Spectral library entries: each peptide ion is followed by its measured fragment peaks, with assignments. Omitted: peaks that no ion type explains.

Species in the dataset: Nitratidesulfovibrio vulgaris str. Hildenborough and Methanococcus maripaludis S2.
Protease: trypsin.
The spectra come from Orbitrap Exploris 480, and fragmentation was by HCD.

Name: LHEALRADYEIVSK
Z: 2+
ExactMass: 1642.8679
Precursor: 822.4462
peak_mz: [101.108, 110.072, 129.103, 130.087, 147.113, 216.135, 223.157, 234.146, 251.151, 315.205, 333.215, 380.194, 406.200, 446.299, 451.232, 453.747, 535.276, 564.320, 575.342, 599.799, 656.341, 697.373, 705.876, 720.416, 738.407, 740.386, 740.888, 749.392, 749.893, 765.903, 813.439, 813.940, 906.483, 924.476, 1069.546, 1080.580, 1170.593, 1198.592, 1264.693, 1265.693, 1283.677, 1311.676, 1376.724, 1382.752, 1393.741, 1410.746, 1497.772, 1498.781]
y: [3, 4, 24, 10, 25, 16, 7, 87, 32, 3, 40, 13, 2, 15, 5, 3, 5, 3, 3, 100, 57, 4, 17, 5, 11, 4, 4, 10, 12, 12, 12, 20, 24, 3, 6, 2, 5, 67, 6, 7, 10, 46, 3, 16, 12, 39, 7, 7]
ion: ["immonium K", "immonium H", "y1-18", "y1-17", "y1", "y2-18", "a2", "y2", "b2", "y3-18", "y3", "b3", "int. YEI", "y4", "b4", "b8^2+", "b9^2+", "b5", "y5", "b10^2+", "b11^2+", "y12^2+", "b12^2+", "b6", "y6", "b13-18^2+", "b13-18^2+ isotope", "b13^2+", "b13^2+ isotope", "y13^2+", "p-18^2+", "p-17^2+", "b8", "y8", "b9", "y9", "a10", "b10", "y11", "y11 isotope", "a11", "b11", "y12-17", "a12", "y12", "b12", "b13", "b13 isotope"]
How sure: 99%